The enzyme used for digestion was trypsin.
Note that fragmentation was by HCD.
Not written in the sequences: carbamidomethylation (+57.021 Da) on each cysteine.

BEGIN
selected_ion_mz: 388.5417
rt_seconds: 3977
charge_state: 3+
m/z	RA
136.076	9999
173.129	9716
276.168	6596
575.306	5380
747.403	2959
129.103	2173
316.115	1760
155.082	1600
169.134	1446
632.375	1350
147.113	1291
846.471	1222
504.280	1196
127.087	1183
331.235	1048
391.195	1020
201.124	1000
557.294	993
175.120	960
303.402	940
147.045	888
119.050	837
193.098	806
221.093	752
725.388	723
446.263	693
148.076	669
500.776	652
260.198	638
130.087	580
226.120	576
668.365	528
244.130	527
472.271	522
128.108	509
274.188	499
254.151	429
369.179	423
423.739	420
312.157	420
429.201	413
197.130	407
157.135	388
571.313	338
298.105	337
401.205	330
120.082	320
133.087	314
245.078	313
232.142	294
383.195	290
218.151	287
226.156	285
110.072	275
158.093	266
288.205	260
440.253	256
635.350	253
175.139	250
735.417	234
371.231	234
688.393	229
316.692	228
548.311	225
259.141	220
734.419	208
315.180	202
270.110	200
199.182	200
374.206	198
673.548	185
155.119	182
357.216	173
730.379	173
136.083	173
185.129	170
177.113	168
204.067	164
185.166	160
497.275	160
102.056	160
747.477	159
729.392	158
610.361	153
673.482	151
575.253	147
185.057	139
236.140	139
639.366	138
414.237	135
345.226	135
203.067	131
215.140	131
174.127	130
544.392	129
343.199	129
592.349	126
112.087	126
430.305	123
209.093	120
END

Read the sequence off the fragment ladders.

Since the precursor at m/z 388.5417 has charge 3+, its neutral mass is 1162.603 Da.

y-ion series, C-terminus onward, starting at 19.018 (water plus a proton):
y1 175.120: +156.102 = R
y2 276.168: +101.048 = T
y3 391.195: +115.027 = D
y4 504.280: +113.085 = L/I
y5 632.375: +128.095 = K
y6 747.403: +115.028 = D
y7 846.471: +99.068 = V
Final y -> MH+: 317.14 = possibly M + W

Partial sequence: {317.14}VDKLDTR. Mass does not tell L from I, so L stands for either.

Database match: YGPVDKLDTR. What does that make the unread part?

The gap of 317.14 is YGP, calculated 317.138.
The whole peptide comes to 1162.598 Da, against 1162.603 measured.

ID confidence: 99%
Fragment annotation: 112.087 = R-NH3 immonium; 136.076 = Y immonium; 158.093 = y1-NH3; 175.120 = y1; 193.098 = a2; 221.093 = b2; 244.130 = y4-NH3++; 254.151 = GPV internal; 259.141 = y2-NH3; 276.168 = y2; 312.157 = PVD internal; 315.180 = y8+++; 316.692 = y5++; 343.199 = VDK internal; 357.216 = DKL internal; 369.179 = GPVD internal; 374.206 = y6++; 391.195 = y3; 423.739 = y7++; 440.253 = PVDK internal; 472.271 = y8++; 500.776 = y9++; 504.280 = y4; 632.375 = y5; 668.365 = PVDKLD internal; 729.392 = y6-H2O; 730.379 = y6-NH3; 747.403 = y6; 846.471 = y7